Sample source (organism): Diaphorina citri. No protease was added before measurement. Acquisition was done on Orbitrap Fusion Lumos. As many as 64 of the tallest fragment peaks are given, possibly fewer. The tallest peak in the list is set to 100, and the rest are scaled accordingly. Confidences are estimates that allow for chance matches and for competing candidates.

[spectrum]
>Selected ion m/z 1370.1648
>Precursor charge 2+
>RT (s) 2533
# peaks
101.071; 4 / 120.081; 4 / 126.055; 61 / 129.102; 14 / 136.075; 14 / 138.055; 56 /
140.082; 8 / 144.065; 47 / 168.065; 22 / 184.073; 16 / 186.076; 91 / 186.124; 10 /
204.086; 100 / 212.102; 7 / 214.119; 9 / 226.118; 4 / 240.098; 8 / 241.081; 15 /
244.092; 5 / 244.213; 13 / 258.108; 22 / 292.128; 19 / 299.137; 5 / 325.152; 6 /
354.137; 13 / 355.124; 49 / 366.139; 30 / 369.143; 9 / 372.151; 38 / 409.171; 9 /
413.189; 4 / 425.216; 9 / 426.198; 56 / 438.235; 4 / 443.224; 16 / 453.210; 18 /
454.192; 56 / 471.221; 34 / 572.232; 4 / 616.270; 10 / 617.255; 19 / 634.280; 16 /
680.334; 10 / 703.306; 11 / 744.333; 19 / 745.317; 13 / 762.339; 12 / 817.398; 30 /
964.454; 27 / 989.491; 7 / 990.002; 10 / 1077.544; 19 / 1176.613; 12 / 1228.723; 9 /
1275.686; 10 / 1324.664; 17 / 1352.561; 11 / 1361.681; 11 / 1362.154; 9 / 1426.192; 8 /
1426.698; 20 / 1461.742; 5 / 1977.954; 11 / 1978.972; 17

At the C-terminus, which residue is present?
That is tyrosine (Y).

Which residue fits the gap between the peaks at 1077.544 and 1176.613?
Observed difference: 99.069. Matching residue: valine (V). Residue mass: 99.068.

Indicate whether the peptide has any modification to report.
Modifications to report: none.

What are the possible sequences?
QENVYQPNSAFADVVIFHQNKQY
ID confidence: 0.99
Not ruled out: nothing close

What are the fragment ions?
454.192 = b4-NH3 | 355.124 = b3-NH3 | 372.151 = b3 | 471.221 = b4 | 817.398 = y6 | 964.454 = y7 | 258.108 = b2 | 1077.544 = y8 | 744.333 = b6-H2O | 617.255 = b5-NH3 | 292.128 = y2-H2O | 453.210 = b4-H2O | 1978.972 = y17 isotope | 443.224 = a4 | 634.280 = b5 | 241.081 = b2-NH3 | 136.075 = immonium Y | 354.137 = b3-H2O | 745.317 = b6-NH3 | 1176.613 = y9 | 762.339 = b6 | 1977.954 = y17 | 616.270 = b5-H2O | 680.334 = y5 | 1275.686 = y10 | 240.098 = b2-H2O | 989.491 = y17^2+ | 1461.742 = y12 | 299.137 = PNS internal | 438.235 = y3 | 101.071 = a1 | 120.081 = immonium F | 413.189 = FHQ internal